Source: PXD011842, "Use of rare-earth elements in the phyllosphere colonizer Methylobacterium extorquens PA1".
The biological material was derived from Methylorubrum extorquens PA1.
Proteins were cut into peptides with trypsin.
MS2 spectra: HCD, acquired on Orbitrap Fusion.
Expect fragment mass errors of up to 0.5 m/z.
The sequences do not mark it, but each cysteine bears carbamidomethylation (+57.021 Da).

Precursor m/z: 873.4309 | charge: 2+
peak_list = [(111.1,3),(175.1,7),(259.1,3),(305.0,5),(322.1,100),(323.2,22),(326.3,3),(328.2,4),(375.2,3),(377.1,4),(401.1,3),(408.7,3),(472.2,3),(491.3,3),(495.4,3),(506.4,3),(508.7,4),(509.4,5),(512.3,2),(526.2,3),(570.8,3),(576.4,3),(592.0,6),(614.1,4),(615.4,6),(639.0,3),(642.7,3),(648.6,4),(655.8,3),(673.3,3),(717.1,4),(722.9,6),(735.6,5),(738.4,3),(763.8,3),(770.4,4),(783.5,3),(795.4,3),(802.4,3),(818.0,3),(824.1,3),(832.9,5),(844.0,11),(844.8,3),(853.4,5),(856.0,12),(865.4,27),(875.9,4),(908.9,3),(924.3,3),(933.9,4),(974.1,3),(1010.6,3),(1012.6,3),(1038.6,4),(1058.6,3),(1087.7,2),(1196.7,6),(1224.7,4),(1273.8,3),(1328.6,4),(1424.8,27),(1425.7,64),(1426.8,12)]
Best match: MPVQWVNRPNSDFR, probable, 90%
PTMs: none
Elemental formula: C77H116N24O21S
Error: +0.3 ppm
From protein: Sulfate adenylyltransferase subunit 1 (cysN, A9W4X1)
Location: 244-257
Residues whose order the peaks leave open: M1-V3, Q4-D12
Assigned peaks:
mz,ion
322.1,y2
1424.8,b12
175.1,y1
328.2,b3
1087.7,y9-NH3